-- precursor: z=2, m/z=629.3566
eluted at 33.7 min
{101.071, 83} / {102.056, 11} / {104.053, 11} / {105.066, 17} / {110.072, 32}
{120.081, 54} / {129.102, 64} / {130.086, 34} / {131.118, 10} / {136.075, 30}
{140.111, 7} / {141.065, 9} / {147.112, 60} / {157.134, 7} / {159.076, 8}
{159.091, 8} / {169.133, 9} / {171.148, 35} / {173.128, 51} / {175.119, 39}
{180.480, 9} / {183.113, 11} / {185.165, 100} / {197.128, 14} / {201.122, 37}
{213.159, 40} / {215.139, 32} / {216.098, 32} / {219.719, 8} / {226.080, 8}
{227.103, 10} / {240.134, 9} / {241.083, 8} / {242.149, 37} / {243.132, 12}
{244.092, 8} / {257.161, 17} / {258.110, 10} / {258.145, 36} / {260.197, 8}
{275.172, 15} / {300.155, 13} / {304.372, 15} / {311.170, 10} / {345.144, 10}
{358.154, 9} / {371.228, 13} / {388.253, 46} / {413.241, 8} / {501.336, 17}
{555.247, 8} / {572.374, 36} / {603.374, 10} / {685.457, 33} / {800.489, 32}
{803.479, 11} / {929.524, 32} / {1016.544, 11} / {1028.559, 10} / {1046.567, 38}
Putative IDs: {"LSQEDLALLQK": "high"}
Modified residues: none
Molecular formula: C55H96N14O19
Monoisotopic mass: 1256.6976 Da
Error: +0.8 ppm
Protein match: NADP-dependent oxidoreductase domain-containing protein (PCOR1329_LOCUS82047, A0ABN9Y310)
Position in protein: 354-364
Observed mass: 1256.699 Da
Residues the ladder does not order: L1-S2
Fragment assignments: {"y1": 147.112, "y2": 275.172, "y3": 388.253, "y4": 501.336, "y5": 572.374, "y6": 685.457, "y7": 800.489, "y8": 929.524, "b2": 201.122, "y1-H2O": 129.102, "y1-NH3": 130.086, "y2-H2O": 257.161, "y2-NH3": 258.145, "y3-NH3": 371.228, "b2-H2O": 183.113, "b3-H2O": 311.170, "a2": 173.128, "internal DLA": 300.155, "internal DLAL": 413.241, "imm(Q)": 101.071, "imm(E)": 102.056}

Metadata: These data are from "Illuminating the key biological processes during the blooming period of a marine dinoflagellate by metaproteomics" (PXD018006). Sample organism: Prorocentrum donghaiense. Experimental condition: material: cells (field phytoplankton); setting: coastal sea, dinoflagellate bloom area; extract: tryptic peptides, high-pH reversed-phase fraction. The peptides result from digestion with trypsin. MS2 spectra: HCD, acquired on Q Exactive HF.